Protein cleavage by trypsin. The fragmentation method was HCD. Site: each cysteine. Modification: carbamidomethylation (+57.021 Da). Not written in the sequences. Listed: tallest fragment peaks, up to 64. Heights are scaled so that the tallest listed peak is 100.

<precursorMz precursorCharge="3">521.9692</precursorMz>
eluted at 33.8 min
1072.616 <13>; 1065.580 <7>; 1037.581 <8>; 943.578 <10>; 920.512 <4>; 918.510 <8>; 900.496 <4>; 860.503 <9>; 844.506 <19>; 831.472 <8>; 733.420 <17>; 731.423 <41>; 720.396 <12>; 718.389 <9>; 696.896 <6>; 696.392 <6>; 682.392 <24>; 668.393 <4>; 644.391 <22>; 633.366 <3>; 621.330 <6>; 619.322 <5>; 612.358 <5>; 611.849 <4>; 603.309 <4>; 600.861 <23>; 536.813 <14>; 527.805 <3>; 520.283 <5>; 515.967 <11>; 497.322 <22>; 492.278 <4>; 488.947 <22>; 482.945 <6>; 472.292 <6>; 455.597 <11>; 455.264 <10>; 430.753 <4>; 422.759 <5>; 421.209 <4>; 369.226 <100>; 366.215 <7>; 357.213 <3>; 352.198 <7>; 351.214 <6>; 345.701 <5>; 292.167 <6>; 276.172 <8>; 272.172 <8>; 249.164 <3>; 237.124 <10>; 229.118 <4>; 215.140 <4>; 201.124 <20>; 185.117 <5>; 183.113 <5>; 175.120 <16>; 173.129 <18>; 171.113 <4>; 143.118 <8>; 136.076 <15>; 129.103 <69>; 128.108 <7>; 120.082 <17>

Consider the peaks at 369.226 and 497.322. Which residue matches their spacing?
Subtraction gives 128.096, which matches the residue mass of lysine (K) (128.095).

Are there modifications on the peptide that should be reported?
No, there is none to report.

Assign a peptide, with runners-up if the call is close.
VTYKEVLSFKPPR
Match confidence: 99%

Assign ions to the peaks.
y1 at 175.120, y2 at 272.172, y3 at 369.226, y3++ at 185.117, y4 at 497.322, y4++ at 249.164, y5 at 644.391, y6 at 731.423, y6++ at 366.215, y7 at 844.506, y7++ at 422.759, y8 at 943.578, y8++ at 472.292, y9 at 1072.616, y9++ at 536.813, y10++ at 600.861, y11++ at 682.392, y11+++ at 455.264, y12+++ at 488.947, b2 at 201.124, b4 at 492.278, b5 at 621.330, b6 at 720.396, b8 at 920.512, y3-H2O at 351.214, y3-NH3 at 352.198, y6-H2O++ at 357.213, y9-H2O++ at 527.805, b2-H2O at 183.113, a2 at 173.129, precursor-H2O+++ at 515.967, int(EV) at 229.118, int(FK) at 276.172, int(YK) at 292.167, int(YKE) at 421.209, imm(F) at 120.082, imm(Y) at 136.076, y11+++ M+1 at 455.597